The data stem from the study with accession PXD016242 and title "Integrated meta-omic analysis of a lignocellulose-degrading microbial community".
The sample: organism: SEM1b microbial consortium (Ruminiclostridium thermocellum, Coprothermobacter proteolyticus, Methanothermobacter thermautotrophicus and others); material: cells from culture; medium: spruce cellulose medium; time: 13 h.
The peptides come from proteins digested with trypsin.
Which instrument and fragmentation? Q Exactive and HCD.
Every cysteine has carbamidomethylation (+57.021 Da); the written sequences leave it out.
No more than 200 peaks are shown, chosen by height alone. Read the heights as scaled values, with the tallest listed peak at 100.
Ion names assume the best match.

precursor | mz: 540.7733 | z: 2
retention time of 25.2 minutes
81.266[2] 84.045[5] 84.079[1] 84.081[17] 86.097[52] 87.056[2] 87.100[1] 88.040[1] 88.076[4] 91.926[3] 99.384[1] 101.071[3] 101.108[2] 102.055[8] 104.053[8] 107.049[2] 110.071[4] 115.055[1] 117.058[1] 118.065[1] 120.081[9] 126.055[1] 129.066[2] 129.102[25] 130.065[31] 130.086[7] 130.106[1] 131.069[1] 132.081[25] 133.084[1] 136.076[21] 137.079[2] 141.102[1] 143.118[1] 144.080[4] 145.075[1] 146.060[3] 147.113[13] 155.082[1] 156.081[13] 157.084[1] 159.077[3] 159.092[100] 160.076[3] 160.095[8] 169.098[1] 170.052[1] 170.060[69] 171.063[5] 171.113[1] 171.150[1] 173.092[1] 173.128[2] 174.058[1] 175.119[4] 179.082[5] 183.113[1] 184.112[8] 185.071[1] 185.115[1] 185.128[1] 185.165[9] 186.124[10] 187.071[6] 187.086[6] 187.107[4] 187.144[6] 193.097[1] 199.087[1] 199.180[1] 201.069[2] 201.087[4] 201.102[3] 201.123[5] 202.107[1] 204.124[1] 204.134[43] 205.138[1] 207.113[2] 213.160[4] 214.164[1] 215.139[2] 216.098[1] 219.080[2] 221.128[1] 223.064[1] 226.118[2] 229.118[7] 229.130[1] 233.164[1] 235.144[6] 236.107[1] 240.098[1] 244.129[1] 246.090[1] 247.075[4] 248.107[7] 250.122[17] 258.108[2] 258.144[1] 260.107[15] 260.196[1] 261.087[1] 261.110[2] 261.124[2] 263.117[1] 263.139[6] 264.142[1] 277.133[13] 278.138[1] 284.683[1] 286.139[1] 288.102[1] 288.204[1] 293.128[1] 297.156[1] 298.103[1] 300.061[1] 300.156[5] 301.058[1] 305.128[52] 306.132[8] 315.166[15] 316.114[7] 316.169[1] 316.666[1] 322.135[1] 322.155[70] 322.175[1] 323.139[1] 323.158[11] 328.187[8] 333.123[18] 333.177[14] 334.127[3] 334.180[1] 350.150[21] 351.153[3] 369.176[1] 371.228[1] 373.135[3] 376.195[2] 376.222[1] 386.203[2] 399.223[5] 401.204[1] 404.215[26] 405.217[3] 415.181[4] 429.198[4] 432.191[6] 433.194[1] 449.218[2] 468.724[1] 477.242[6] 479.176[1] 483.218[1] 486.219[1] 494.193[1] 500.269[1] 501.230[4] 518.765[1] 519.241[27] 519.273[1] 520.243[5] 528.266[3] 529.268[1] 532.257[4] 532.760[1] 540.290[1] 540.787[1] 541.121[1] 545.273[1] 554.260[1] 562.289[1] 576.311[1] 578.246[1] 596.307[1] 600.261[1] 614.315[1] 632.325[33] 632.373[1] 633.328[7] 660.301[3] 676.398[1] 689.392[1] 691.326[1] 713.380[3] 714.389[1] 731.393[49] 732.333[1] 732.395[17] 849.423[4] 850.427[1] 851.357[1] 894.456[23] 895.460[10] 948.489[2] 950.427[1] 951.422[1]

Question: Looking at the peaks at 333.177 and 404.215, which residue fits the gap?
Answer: Gap: 71.038 | Match: alanine (A) | Residue mass: 71.037

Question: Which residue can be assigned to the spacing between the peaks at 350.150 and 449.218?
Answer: The distance between the peaks is 99.068, which fits the residue mass of valine (V), 99.068.

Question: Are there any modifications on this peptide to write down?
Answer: Modifications to report: none.

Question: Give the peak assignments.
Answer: 147.113 is y1 +K, 204.134 is y2 +G, 333.177 is y3 +E, 404.215 is y4 +A, 519.241 is y5 +D, 632.325 is y6 +I, 316.666 is y6^2, 731.393 is y7 +V, 894.456 is y8 +Y, 350.150 is b2 +WY, 449.218 is b3 +V, 129.102 is y1-H2O, 130.086 is y1-NH3, 186.124 is y2-H2O, 187.107 is y2-NH3, 315.166 is y3-H2O, 386.203 is y4-H2O, 501.230 is y5-H2O, 614.315 is y6-H2O, 713.380 is y7-H2O, 322.155 is a2, 532.257 is parent-NH3^2, 159.077 is internal DA-CO, 173.092 is internal AE-CO, 185.165 is internal VI-CO, 187.071 is internal DA, 201.087 is internal AE, 201.123 is internal ID-CO, 213.160 is internal VI, 229.118 is internal ID, 235.144 is internal YV-CO, 240.098 is internal AEG-H2O, 258.108 is internal AEG, 263.139 is internal YV, 298.103 is internal DAE-H2O, 300.156 is internal IDA, 316.114 is internal DAE, 328.187 is internal VID, 373.135 is internal DAEG, 376.222 is internal YVI, 399.223 is internal VIDA, 429.198 is internal IDAE, 84.045 is E-H2O immonium, 84.081 is K-NH3 immonium, 86.097 is L/I immonium, 88.040 is D immonium, 101.108 is K immonium, 102.055 is E immonium, 136.076 is Y immonium, 159.092 is W immonium, 87.100 is L/I immonium 13C, 130.106 is y1-H2O 13C, 137.079 is Y immonium 13C, 160.095 is W immonium 13C, 205.138 is y2 13C, 214.164 is internal VI 13C, 264.142 is internal YV 13C, 316.169 is y3-H2O 13C, 323.158 is a2 13C, 334.180 is y3 13C, 351.153 is b2 13C, 405.217 is y4 13C, 520.243 is y5 13C, 532.760 is parent-NH3^2 13C, 633.328 is y6 13C, 714.389 is y7-H2O 13C, 732.395 is y7 13C, 895.460 is y8 13C

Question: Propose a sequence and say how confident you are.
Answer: WYVIDAEGK, confident, 99%